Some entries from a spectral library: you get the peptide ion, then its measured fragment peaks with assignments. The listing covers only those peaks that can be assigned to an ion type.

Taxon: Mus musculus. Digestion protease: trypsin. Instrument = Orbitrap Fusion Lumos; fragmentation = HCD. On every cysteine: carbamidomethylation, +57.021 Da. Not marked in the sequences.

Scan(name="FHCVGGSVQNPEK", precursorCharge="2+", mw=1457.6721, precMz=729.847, peaks=[(257.140,14,"a2"),(285.136,95,"b2"),(373.207,18,"y3"),(445.164,36,"b3"),(487.255,13,"y4"),(544.238,10,"b4"),(656.309,33,"y12²⁺"),(720.836,7,"precursor-H2O²⁺"),(858.433,10,"y8"),(915.455,62,"y9"),(972.446,8,"b9"),(1014.521,36,"y10"),(1086.486,14,"b10"),(1157.527,7,"y11-NH3"),(1174.554,100,"y11")])
Estimated probability: 0.99

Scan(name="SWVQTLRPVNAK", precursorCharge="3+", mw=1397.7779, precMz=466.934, peaks=[(129.103,11,"y1-H2O"),(130.087,8,"y1-NH3"),(147.113,16,"y1"),(159.091,4,"W immonium"),(218.149,5,"y2"),(228.136,8,"internal-VQ"),(246.125,55,"a2"),(274.119,33,"b2"),(449.782,7,"y8²⁺"),(504.801,6,"y9-H2O²⁺"),(505.298,11,"y9-NH3²⁺"),(513.808,31,"y9²⁺"),(528.313,6,"y5"),(554.333,5,"y10-H2O²⁺"),(554.832,8,"y10-NH3²⁺"),(563.343,100,"y10²⁺"),(898.552,22,"y8"),(1026.610,5,"y9")])
Estimated probability: 0.99

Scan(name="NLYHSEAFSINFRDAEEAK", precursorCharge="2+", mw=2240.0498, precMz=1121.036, peaks=[(200.139,12,"a2"),(225.098,9,"internal-HS"),(391.201,14,"b3"),(528.261,25,"b4"),(547.275,10,"y5"),(615.291,11,"b5"),(726.323,14,"b6-H2O"),(744.334,19,"b6"),(815.380,27,"b7"),(916.939,9,"y16-H2O²⁺"),(917.435,13,"y16-NH3²⁺"),(925.941,69,"y16²⁺"),(947.942,11,"b16²⁺"),(962.441,21,"b8"),(998.465,11,"y17-H2O²⁺"),(1007.472,69,"y17²⁺"),(1012.459,52,"b17²⁺"),(1047.985,51,"b18²⁺"),(1079.518,26,"y9"),(1112.035,100,"precursor-H2O²⁺"),(1144.542,9,"b10-H2O"),(1279.628,26,"y11"),(1426.711,31,"y12"),(1497.746,27,"y13"),(1626.779,13,"y14"),(1694.769,11,"b14"),(1713.822,33,"y15"),(1850.856,10,"y16")])
Estimated probability: 0.99

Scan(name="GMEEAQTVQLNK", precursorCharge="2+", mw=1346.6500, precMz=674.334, peaks=[(129.102,20,"y1-H2O"),(147.113,19,"y1"),(161.075,57,"a2"),(189.070,41,"b2"),(241.082,16,"internal-EE-H2O"),(259.093,28,"internal-EE"),(261.157,40,"y2"),(312.120,13,"internal-EEA-H2O"),(318.113,32,"b3"),(330.130,17,"internal-EEA"),(374.240,32,"y3"),(502.298,47,"y4"),(518.190,19,"b5"),(601.369,31,"y5"),(702.417,77,"y6"),(813.450,29,"y7-NH3"),(830.480,69,"y7"),(901.516,100,"y8"),(1030.556,64,"y9"),(1159.606,39,"y10")])
Estimated probability: 0.99

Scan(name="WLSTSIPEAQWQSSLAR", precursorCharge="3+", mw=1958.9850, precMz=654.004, peaks=[(159.092,57,"W immonium"),(199.107,12,"internal-PE-CO"),(227.104,32,"internal-PE"),(246.156,13,"y2"),(272.177,34,"a2"),(300.171,18,"b2"),(426.199,30,"internal-PEAQ"),(446.276,16,"y4"),(533.306,74,"y5"),(557.275,12,"b5-H2O"),(612.283,11,"internal-PEAQW"),(628.312,15,"y11-NH3²⁺"),(636.822,81,"y11²⁺"),(661.367,78,"y6"),(670.360,18,"b6-H2O"),(688.369,21,"b6"),(740.340,11,"internal-PEAQWQ"),(847.444,100,"y7"),(958.482,11,"y8-NH3"),(975.501,29,"y8"),(1046.534,28,"y9"),(1272.634,28,"y11")])
Estimated probability: 0.99